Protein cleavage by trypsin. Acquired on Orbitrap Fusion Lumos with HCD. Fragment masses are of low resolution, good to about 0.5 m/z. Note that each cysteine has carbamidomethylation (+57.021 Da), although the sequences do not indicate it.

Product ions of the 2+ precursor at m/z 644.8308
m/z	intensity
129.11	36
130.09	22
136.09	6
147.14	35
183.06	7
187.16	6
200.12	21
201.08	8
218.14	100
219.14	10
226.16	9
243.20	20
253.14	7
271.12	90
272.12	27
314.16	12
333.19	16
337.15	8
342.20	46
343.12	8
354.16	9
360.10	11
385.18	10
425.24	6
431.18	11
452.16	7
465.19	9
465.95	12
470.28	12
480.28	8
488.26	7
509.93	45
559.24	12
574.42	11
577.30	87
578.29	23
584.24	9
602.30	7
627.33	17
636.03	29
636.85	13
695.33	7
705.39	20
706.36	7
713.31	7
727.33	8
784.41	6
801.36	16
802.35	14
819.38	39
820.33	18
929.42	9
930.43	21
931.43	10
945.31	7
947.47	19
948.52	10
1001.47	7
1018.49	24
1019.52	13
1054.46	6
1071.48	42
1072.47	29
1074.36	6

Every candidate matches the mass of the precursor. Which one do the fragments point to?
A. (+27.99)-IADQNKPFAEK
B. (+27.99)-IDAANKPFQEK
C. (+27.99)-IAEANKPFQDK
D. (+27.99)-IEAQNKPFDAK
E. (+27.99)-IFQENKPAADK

Answer: D

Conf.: high, 90%
Identified fragments:
mz,ion
147.14,y1+ +K
218.14,y2+ +A
333.19,y3+ +D
480.28,y4+ +F
577.30,y5+ +P
705.39,y6+ +K
819.38,y7+ +N
947.47,y8+ +Q
1018.49,y9+ +A
509.93,y9++
574.42,y10++ +E
271.12,b2+ +(+27.99)-IE
342.20,b3+ +A
470.28,b4+ +Q
584.24,b5+ +N
1071.48,b9+
129.11,y1-H2O+
200.12,y2-H2O+
559.24,y5-H2O+
930.43,y8-NH3+
1001.47,y9-NH3+
253.14,b2-H2O+
452.16,b4-H2O+
695.33,b6-NH3+
1054.46,b9-NH3+
243.20,a2+
314.16,a3+
636.03,precursor-H2O++
578.29,y5+ isotope
706.36,y6+ isotope
820.33,y7+ isotope
931.43,y8-NH3+ isotope
948.52,y8+ isotope
1019.52,y9+ isotope
1072.47,b9+ isotope